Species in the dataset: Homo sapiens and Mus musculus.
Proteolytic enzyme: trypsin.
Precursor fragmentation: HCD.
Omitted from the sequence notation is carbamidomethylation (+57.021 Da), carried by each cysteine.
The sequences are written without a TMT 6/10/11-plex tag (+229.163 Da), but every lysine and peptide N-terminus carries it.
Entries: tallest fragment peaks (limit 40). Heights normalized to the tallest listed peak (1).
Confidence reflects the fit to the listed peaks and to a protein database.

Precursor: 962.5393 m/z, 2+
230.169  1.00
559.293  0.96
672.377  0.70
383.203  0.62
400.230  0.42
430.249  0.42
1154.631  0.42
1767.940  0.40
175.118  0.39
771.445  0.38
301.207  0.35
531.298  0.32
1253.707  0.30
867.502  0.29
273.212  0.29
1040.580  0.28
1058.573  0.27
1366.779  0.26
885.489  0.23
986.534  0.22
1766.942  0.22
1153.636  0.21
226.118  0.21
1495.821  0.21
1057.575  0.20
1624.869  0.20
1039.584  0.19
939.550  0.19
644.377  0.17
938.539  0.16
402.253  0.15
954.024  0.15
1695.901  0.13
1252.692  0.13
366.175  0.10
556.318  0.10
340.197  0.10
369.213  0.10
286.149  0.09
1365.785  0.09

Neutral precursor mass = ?
Result 1923.064 Da; calc: (m/z − 1.00728) × 2.

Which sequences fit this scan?
AEELVNTAPLTGVPQR, 0.99

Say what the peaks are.
175.118 = y1+ +R, 400.230 = y3+ +PQ, 556.318 = y5+ +GV, 867.502 = y8+ +PLT, 938.539 = y9+ +A, 1039.584 = y10+ +T, 1153.636 = y11+ +N, 1252.692 = y12+ +V, 1365.785 = y13+ +L, 301.207 = b1+ +A, 430.249 = b2+ +E, 559.293 = b3+ +E, 672.377 = b4+ +L, 771.445 = b5+ +V, 885.489 = b6+ +N, 986.534 = b7+ +T, 1057.575 = b8+ +A, 1154.631 = b9+ +P, 286.149 = y2-NH3+, 383.203 = y3-NH3+, 273.212 = a1+, 402.253 = a2+, 531.298 = a3+, 644.377 = a4+, 954.024 = precursor-NH3++, 226.118 = internal PQ, 369.213 = internal PLTG, 230.169 = intact tag